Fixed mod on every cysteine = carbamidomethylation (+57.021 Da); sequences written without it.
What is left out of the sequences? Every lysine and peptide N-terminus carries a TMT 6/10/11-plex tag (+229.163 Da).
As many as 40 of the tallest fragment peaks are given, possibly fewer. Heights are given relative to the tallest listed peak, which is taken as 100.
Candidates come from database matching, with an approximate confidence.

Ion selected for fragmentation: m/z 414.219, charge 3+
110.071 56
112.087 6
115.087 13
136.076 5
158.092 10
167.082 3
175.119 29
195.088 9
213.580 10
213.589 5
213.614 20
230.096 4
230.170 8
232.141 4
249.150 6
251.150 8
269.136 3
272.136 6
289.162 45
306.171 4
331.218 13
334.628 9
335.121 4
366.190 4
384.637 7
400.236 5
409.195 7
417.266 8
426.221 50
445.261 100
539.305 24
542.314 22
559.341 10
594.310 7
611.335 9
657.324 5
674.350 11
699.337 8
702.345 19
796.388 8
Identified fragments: 110.071 [H immonium], 112.087 [R-NH3 immonium], 158.092 [y1-NH3], 175.119 [y1], 195.088 [int(HG)], 213.614 [y4²⁺], 230.170 [whole tag], 232.141 [y2], 251.150 [int(LH)], 272.136 [y3-NH3], 289.162 [y3], 331.218 [b1], 409.195 [y4-NH3], 417.266 [a2], 426.221 [y4], 445.261 [b2], 539.305 [y5], 542.314 [b3], 674.350 [a4], 699.337 [y6], 702.345 [b4], 796.388 [y7]
Possible peptides:
1. TNPCLHGGR (confidence 99%)
Modifications: only the fixed ones | Calculated mass: 1239.6345 Da | Share of listed intensity explained: 80% | Cleavages seen: 8 of 8 | Protein's organism: Homo sapiens | Measured neutral mass: 1239.635 Da | Order not shown by the fragments: none

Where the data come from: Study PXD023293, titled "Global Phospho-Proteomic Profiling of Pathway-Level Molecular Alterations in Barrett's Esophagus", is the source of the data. The origin of the sample is Homo sapiens. The sample: material: esophageal biopsy; multiplexed: Barrett's esophagus, paired adjacent normal and non-Barrett's control biopsies. Protein cleavage by trypsin. Instrument of acquisition: Q Exactive HF-X. Fragment peaks have been charge-reduced to 1+ wherever their charge could be determined.